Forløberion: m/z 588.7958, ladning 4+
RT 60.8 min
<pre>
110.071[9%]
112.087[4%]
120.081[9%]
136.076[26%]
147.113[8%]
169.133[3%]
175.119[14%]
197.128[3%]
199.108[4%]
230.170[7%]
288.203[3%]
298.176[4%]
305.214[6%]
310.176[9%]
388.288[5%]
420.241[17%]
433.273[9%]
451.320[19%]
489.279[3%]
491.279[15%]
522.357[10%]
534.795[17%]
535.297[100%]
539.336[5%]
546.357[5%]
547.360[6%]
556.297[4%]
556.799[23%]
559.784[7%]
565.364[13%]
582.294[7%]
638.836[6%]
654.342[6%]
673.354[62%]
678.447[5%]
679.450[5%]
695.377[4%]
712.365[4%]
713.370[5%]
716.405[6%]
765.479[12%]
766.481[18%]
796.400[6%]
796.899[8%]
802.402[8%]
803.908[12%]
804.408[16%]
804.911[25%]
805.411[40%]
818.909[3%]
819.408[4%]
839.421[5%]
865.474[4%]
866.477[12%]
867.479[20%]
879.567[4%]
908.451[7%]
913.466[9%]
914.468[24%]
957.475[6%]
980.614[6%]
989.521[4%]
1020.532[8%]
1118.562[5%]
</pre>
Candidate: (tmtpro)-GEYQGVFHC(cam)AM(ox)ETAK(tmtpro)
Confidence: probable
Modified residues: a TMTpro tag on the N-terminus, carbamidomethylation on C9, oxidation on M11 and a TMTpro tag on K15
Elemental formula: C90[13C]14H160N22[15N]4O31S2
Monoisotopic mass: 2351.1535 Da
Precursor mass error: +0.2 ppm
Share of listed intensity explained: 14%
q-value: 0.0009
Source protein: Mitochondrial dicarboxylate carrier (Slc25a10, Q9QZD8)
Observed mass: 2351.154 Da
Residues whose order the peaks leave open: G1-E2, Q4-G5, V6-T13
Peak identities:
<pre>
110.071[9%] [immonium H]
112.087[4%] [?]
120.081[9%] [immonium F]
136.076[26%] [immonium Y]
147.113[8%] [?]
169.133[3%] [?]
175.119[14%] [?]
197.128[3%] [?]
199.108[4%] [?]
230.170[7%] [?]
288.203[3%] [?]
298.176[4%] [?]
305.214[6%] [tag ion]
310.176[9%] [?]
388.288[5%] [?]
420.241[17%] [?]
433.273[9%] [?]
451.320[19%] [y1]
489.279[3%] [?]
491.279[15%] [b2]
522.357[10%] [y2]
534.795[17%] [?]
535.297[100%] [?]
539.336[5%] [?]
546.357[5%] [?]
547.360[6%] [?]
556.297[4%] [?]
556.799[23%] [?]
559.784[7%] [?]
565.364[13%] [?]
582.294[7%] [?]
638.836[6%] [?]
654.342[6%] [b3]
673.354[62%] [?]
678.447[5%] [?]
679.450[5%] [?]
695.377[4%] [?]
712.365[4%] [?]
713.370[5%] [?]
716.405[6%] [?]
765.479[12%] [?]
766.481[18%] [?]
796.400[6%] [?]
796.899[8%] [?]
802.402[8%] [?]
803.908[12%] [?]
804.408[16%] [?]
804.911[25%] [?]
805.411[40%] [?]
818.909[3%] [?]
819.408[4%] [?]
839.421[5%] [b5]
865.474[4%] [?]
866.477[12%] [?]
867.479[20%] [?]
879.567[4%] [?]
908.451[7%] [?]
913.466[9%] [?]
914.468[24%] [?]
957.475[6%] [?]
980.614[6%] [?]
989.521[4%] [?]
1020.532[8%] [?]
1118.562[5%] [?]
</pre>
Probably co-isolated: (tmtpro)-DAREC(cam)LNLLSNR [z=3] - y1 175.119, y4 489.279, y6 716.405, y8 989.521, y9 1118.562

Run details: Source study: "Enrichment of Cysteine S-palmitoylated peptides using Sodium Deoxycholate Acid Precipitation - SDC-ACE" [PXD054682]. Species listed for the study: Acyrthosiphon pisum and Mus musculus. The study introduces SDC-ACE, an enrichment method for S-palmitoylated peptides based on their co-precipitation with sodium deoxycholate under acidic conditions. It is applied to mouse brain, to six mouse tissues compared by TMTpro labelling, and to brains of diabetic db/db mice versus wild type. Carbonate membrane enrichment, NEM blocking of free cysteines, Lys-C/trypsin digestion, TMTpro labelling, SDC acid precipitation, DTT de-palmitoylation and iodoacetamide alkylation, high-pH RP fractionation into 20 fractions; nanoLC C18, Orbitrap Exploris 480, HCD. Recorded for this sample: material: tissue membrane protein fraction (pooled TMT mix of six tissues); tmt channels: kidney, heart, brain, liver, brown adipose tissue, white adipose tissue (2 replicates each), tissue mixture; extract: SDC-ACE enriched de-palmitoylated peptides; method: TMTpro labelling, high pH RP fractionation, Orbitrap Exploris 480, HCD; fraction: high pH fraction 04. The peptides result from digestion with trypsin. Precursors were fragmented using HCD.